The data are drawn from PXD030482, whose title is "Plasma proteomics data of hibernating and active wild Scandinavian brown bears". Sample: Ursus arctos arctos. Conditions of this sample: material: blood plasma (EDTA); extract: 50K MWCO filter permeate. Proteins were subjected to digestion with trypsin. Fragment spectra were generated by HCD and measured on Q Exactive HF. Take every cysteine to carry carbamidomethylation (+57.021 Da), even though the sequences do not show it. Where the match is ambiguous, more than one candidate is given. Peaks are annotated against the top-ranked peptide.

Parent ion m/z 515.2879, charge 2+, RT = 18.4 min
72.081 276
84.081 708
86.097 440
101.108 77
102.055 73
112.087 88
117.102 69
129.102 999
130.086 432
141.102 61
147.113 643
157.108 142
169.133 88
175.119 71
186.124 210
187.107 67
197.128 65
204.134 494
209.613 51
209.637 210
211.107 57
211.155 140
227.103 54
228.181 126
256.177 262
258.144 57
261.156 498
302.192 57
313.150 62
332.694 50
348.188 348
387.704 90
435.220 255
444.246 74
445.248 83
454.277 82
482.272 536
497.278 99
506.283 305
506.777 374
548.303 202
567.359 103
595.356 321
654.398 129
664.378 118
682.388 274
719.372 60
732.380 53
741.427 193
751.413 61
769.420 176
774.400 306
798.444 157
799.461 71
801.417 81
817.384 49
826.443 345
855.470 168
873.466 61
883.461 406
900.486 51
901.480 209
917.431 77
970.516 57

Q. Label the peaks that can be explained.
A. 129.102 y1-H2O, 84.081 immonium K-NH3, 147.113 y1, 482.272 b4, 261.156 y3, 204.134 y2, 86.097 immonium L/I, 130.086 y1-NH3, 883.461 b9, 506.777 precursor-NH3++, 348.188 y4, 826.443 b8, 595.356 b5, 774.400 y8, 506.283 precursor-H2O++, 72.081 immonium V, 682.388 b6, 256.177 b2, 435.220 y5, 186.124 y2-H2O, 548.303 y6, 741.427 a7, 769.420 b7, 855.470 a9, 798.444 a8, 654.398 a6, 228.181 a2, 664.378 b6-H2O, 567.359 a5, 387.704 y8++, 112.087 immonium R-NH3, 169.133 int. VP-CO, 454.277 a4, 101.108 immonium K, 102.055 immonium E, 187.107 y2-NH3, 197.128 int. VP, 873.466 y9, 751.413 b7-H2O, 227.103 int. PE, 332.694 b6-H2O++

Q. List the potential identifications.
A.
* RVPELSSGGK (prob. 0.99)

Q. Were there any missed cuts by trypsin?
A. The missed-cleavage count is 1, with no cut after R1.

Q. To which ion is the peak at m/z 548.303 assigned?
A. m/z 548.303 is y6: the last 6 residues (LSSGGK), charge 1+.